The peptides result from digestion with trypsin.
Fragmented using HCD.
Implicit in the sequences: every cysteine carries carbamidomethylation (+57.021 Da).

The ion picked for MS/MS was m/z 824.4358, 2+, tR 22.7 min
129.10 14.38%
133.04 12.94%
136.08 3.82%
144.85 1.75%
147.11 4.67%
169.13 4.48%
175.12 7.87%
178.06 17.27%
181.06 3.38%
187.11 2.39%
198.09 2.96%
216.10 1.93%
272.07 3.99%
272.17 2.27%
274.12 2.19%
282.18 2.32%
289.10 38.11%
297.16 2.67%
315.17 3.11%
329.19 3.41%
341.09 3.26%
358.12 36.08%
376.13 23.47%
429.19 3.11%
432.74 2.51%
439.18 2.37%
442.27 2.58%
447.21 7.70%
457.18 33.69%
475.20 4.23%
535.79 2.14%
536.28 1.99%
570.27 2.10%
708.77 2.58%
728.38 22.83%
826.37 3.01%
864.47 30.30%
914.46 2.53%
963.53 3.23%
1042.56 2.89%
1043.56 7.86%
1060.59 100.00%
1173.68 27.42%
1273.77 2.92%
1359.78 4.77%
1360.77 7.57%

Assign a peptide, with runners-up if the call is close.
{"CQSVLPVPSTHIGPR": "near certain"}

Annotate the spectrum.
133.04 a1
175.12 y1
187.11 int SV
198.09 int QS-H2O
216.10 int QS
272.07 b2-NH3
272.17 y2
289.10 b2
297.16 int QSV-H2O
315.17 int QSV
329.19 y3
358.12 b3-H2O
376.13 b3
432.74 y8 2+
442.27 y4
457.18 b4-H2O
475.20 b4
536.28 int PSTHI
570.27 b5-H2O
728.38 b14-H2O 2+
864.47 y8
963.53 y9
1042.56 y10-H2O
1043.56 y10-NH3
1060.59 y10
1173.68 y11
1359.78 y13
1360.77 y13 isotope

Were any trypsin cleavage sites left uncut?
Zero.

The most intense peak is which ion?
m/z 1060.59 is labelled y10, which refers to the last 10 residues (PVPSTHIGPR), charge 1+.

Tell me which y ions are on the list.
y1, y2, y3, y4, y8, y9, y10, y11 and y13.

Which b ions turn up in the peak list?
b2, b3 and b4.